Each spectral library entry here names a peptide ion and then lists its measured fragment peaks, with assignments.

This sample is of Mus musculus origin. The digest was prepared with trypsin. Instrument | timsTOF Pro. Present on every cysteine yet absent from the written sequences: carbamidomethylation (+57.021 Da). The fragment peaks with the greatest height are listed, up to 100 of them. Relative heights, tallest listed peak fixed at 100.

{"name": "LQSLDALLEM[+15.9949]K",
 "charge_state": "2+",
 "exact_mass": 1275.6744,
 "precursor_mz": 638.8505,
 "peaks": {"101.638": 4.9, "220.517": 6.6, "242.146": [5.1, "b2"], "276.138": [4.4, "y2-18"], "294.152": [4.4, "y2"], "300.162": 3.0, "311.173": [2.4, "b3-18"], "315.169": 4.3, "329.190": [3.0, "b3"], "342.167": 2.9, "359.192": [3.4, "y3-64"], "367.232": 3.0, "370.184": 1.7, "396.262": 5.0, "405.184": [8.2, "y3-18"], "410.253": 5.5, "420.174": 7.7, "424.205": 3.3, "427.199": 4.4, "446.215": 5.7, "453.210": 2.8, "471.228": 8.6, "472.286": 3.2, "473.213": 2.5, "479.071": 6.4, "480.213": 4.3, "481.024": 8.0, "499.272": 5.5, "529.317": 2.9, "532.292": 1.6, "535.326": 5.0, "536.283": [23.1, "y4"], "537.272": 8.4, "541.271": 4.1, "557.297": [10.8, "b5"], "573.306": [6.8, "y10-18^2"], "573.805": 10.3, "575.885": 1.5, "580.339": 3.1, "582.306": [10.4, "y10^2"], "585.378": 12.5, "593.299": 3.8, "596.352": 7.5, "610.319": [12.7, "b6-18"], "618.342": 4.2, "625.294": 7.9, "627.374": 4.9, "632.363": 5.5, "645.375": 3.7, "649.359": [18.2, "y5"], "649.693": 2.0, "651.386": 7.8, "653.317": 3.1, "656.473": 5.2, "703.397": 4.1, "708.368": 4.3, "714.412": 7.5, "720.403": [22.4, "y6"], "721.448": 5.4, "725.441": 4.3, "730.388": 4.0, "736.291": 1.9, "741.411": [4.5, "b7"], "750.377": 2.0, "771.435": [7.4, "y7-64"], "777.464": 2.7, "785.384": 2.0, "789.465": 5.4, "791.468": 5.1, "806.437": 2.9, "818.421": 2.4, "835.438": [27.0, "y7"], "838.446": 8.1, "871.473": 3.0, "875.174": 4.8, "893.497": 3.7, "927.523": 2.3, "944.541": 8.2, "948.511": [3.6, "y8"], "949.512": 7.4, "953.547": 3.3, "966.520": [4.0, "b9-17"], "971.547": [40.7, "y9-64"], "972.569": 4.5, "999.492": 4.0, "1017.562": 15.8, "1035.553": [100.0, "y9"], "1036.702": 3.5, "1037.015": 3.7, "1037.863": 2.0, "1064.568": 7.2, "1077.625": 3.3, "1099.605": [5.5, "y10-64"], "1116.611": 3.6, "1146.579": [3.2, "y10-17"], "1165.633": 4.4, "1187.590": 7.1, "1240.700": 9.7, "1257.626": 10.0, "1259.678": 13.3}}
Probability correct: 99%